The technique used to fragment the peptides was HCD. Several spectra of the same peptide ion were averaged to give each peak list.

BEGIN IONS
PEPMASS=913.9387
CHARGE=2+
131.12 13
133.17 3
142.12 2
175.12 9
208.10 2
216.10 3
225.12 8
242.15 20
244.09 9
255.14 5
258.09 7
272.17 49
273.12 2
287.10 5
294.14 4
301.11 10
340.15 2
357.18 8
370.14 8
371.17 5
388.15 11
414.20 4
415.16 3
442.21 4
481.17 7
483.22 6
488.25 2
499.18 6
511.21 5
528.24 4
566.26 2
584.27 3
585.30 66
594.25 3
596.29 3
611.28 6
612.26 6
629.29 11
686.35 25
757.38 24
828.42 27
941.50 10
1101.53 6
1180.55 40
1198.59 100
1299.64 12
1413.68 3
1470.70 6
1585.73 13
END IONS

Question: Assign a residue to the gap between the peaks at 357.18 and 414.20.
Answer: Gap 57.02: glycine (G), residue mass 57.02.

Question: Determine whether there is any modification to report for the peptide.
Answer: Yes. To be listed: carbamidomethylation on C8.

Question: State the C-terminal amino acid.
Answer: Arginine, R.

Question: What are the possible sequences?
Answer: LQDGNTPC[Carbamidomethyl]LAATPSEPR (0.99)

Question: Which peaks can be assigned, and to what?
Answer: 1198.59 y11, 585.30 y5, 272.17 y2, 828.42 y8, 686.35 y6, 757.38 y7, 242.15 b2, 1585.73 y15, 1299.64 y12, 629.29 b6, 388.15 int. DGNT, 301.11 int. QDG, 941.50 y9, 175.12 y1, 244.09 int. QD, 357.18 b3, 225.12 b2-NH3, 258.09 int. PC[Carbamidomethyl], 1101.53 y10, 611.28 b6-H2O, 1470.70 y14, 612.26 b6-NH3, 287.10 int. DGN, 371.17 int. PC[Carbamidomethyl]L, 255.14 y2-NH3, 511.21 b5-NH3, 528.24 b5, 414.20 b4, 442.21 int. PC[Carbamidomethyl]LA, 1413.68 y13, 216.10 int. NT, 415.16 int. QDGN, 273.12 int. GNT, 488.25 y4, 340.15 b3-NH3

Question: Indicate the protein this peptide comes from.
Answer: Glutamate racemase (murI, P22634), residues 5 to 21.